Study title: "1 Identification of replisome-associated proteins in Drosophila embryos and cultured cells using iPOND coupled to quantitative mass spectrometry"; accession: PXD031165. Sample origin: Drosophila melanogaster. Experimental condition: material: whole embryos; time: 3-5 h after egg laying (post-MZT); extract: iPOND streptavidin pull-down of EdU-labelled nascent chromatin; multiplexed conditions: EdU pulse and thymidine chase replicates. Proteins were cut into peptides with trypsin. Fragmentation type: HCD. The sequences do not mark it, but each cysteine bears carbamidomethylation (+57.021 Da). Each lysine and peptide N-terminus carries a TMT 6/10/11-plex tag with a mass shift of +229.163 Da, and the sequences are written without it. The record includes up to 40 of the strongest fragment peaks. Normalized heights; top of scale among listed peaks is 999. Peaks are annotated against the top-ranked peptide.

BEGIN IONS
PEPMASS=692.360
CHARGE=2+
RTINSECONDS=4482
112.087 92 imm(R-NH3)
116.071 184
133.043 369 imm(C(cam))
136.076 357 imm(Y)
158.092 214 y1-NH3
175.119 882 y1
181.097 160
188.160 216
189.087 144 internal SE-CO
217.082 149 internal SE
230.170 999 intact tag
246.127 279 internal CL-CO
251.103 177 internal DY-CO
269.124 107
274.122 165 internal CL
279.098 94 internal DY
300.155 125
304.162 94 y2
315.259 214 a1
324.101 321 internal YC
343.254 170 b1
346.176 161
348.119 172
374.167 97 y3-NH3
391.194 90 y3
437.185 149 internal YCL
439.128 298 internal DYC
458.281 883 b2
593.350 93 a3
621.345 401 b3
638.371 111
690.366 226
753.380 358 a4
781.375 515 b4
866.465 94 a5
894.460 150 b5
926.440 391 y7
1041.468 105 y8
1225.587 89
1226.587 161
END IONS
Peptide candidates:
1. LDYCLVSER [99%]
Molecular formula: C57[13C]4H99N14[15N]O19S | Bonds covered: 8 of 8 | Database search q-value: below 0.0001 | Protein: Recombination repair protein 1 (Rrp1, P27864) | Position in protein: 643-651 | Species: Drosophila melanogaster | Precursor neutral mass: 1382.705 Da | Order taken from the database: none